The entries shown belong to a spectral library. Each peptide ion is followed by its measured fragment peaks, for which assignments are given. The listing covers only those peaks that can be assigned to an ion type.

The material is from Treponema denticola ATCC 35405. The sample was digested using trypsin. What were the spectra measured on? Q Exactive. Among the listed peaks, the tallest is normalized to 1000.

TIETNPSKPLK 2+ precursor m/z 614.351
```text
> 129.102 -> 354 y1-H2O
> 130.086 -> 56 y1-NH3
> 147.113 -> 106 y1
> 183.149 -> 49 PL-CO internal
> 185.092 -> 62 PS internal
> 187.144 -> 1000 a2
> 211.144 -> 43 PL internal
> 212.103 -> 40 NP internal
> 215.139 -> 234 b2
> 216.099 -> 43 TN internal
> 216.133 -> 63 SK internal
> 260.197 -> 30 y2
> 295.176 -> 33 PSK-H2O internal
> 313.187 -> 267 PSK internal
> 339.239 -> 29 y3-H2O
> 344.182 -> 41 b3
> 357.250 -> 231 y3
> 427.227 -> 37 NPSK internal
> 485.345 -> 39 y4
> 523.328 -> 29 PSKPL internal
> 669.429 -> 185 y6
> 783.474 -> 33 y7
> 884.521 -> 65 y8
> 995.552 -> 24 y9-H2O
> 1013.563 -> 104 y9
```
Reliability: 0.99

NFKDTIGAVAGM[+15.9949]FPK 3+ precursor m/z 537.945
```text
> 120.081 -> 566 imm. F
> 129.102 -> 820 y1-H2O
> 130.086 -> 108 y1-NH3
> 143.118 -> 185 IG-CO internal
> 147.113 -> 198 y1
> 171.113 -> 92 IG internal
> 205.065 -> 95 GM[+15.9949] internal
> 226.155 -> 200 y2-H2O
> 228.134 -> 105 GAV internal
> 234.123 -> 227 a2
> 244.129 -> 123 KD internal
> 244.166 -> 1000 y2
> 262.119 -> 93 b2
> 276.101 -> 171 AGM[+15.9949] internal
> 391.234 -> 255 y3
> 505.243 -> 65 b4
> 531.293 -> 241 y5-CH4SO
> 588.282 -> 62 b5-H2O
> 595.290 -> 344 y5
> 602.330 -> 507 y6-CH4SO
> 606.286 -> 119 b5
> 666.328 -> 578 y6
> 701.398 -> 117 y7-CH4SO
> 765.398 -> 72 y7
> 776.394 -> 100 b7
> 847.431 -> 148 b8
```
Reliability: 0.99